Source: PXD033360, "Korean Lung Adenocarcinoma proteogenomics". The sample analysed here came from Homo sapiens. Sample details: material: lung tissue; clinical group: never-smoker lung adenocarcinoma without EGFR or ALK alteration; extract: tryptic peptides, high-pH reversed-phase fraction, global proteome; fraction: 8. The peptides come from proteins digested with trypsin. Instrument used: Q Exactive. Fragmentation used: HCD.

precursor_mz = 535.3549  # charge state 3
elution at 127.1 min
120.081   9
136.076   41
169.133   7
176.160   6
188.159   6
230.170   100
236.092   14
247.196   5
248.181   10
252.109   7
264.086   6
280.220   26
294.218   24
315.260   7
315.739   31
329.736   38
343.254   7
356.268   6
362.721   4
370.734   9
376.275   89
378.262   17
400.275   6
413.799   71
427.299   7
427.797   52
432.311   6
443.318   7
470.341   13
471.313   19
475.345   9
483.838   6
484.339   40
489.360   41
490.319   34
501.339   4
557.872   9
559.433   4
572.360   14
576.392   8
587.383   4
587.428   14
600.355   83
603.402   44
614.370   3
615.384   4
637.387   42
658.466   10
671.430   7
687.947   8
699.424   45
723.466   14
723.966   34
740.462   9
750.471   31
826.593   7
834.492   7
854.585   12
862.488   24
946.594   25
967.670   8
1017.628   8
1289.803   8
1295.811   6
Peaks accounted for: 376.275 = y(1), 490.319 = y(2), 637.387 = y(3), 750.471 = y(4), 946.594 = y(6), 1017.628 = y(7), 587.428 = b(1), 294.218 = b(1)++, 658.466 = b(2), 329.736 = b(2)++, 378.262 = b(3)++, 854.585 = b(4), 427.797 = b(4)++, 967.670 = b(5), 484.339 = b(5)++, 557.872 = b(6)++, 559.433 = a(1), 826.593 = a(4), 120.081 = imm F, 230.170 = whole tag
Leading candidate: (+229.16)-K(+229.16)APVLFNK(+229.16) (prob. 0.99)
Elemental formula: C68[13C]12H133N14[15N]3O16 | Monoisotopic mass: 1603.0430 Da | Intensity explained: 45% | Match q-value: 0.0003 | From protein: NAD(P) transhydrogenase, mitochondrial (NNT, Q13423) | Residues: 324-331 | Species: Homo sapiens
Further peaks fit a co-eluting peptide: (+229.16)-IGAEVYHNLK(+229.16) (3+), giving 400.275 = b(2), 471.313 = b(3), 489.360 = y(2), 600.355 = b(4), 603.402 = y(3), 699.424 = b(5), 740.462 = y(4), 862.488 = b(6)